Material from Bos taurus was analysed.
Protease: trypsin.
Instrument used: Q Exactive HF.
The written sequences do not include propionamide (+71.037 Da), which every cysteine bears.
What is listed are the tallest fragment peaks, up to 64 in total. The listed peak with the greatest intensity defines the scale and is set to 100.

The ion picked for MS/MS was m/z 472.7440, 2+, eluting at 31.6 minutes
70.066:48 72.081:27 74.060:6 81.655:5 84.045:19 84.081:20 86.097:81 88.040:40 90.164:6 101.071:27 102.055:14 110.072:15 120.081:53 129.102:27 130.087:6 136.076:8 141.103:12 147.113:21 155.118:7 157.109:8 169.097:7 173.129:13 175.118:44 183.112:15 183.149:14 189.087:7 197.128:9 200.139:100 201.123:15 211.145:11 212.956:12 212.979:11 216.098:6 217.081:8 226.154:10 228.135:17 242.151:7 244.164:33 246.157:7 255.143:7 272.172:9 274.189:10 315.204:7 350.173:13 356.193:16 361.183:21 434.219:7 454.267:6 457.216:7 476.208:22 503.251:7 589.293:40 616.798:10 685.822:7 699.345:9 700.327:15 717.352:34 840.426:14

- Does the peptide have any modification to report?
  None.

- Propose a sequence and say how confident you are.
  * NLQLDADR - 99%

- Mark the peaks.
  imm. Q-NH3 = 84.045; imm. L/I = 86.097; imm. D = 88.040; imm. Q = 101.071; y(1)-H2O = 157.109; y(1) = 175.118; a(2) = 200.139; b(2) = 228.135; y(6)-H2O^2+ = 350.173; b(3) = 356.193; y(3) = 361.183; y(4) = 476.208; y(5) = 589.293; y(6)-H2O = 699.345; y(6)-NH3 = 700.327; y(6) = 717.352

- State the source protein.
  Semaphorin-4B (SEMA4B, F1MYZ4), residues 496 to 503.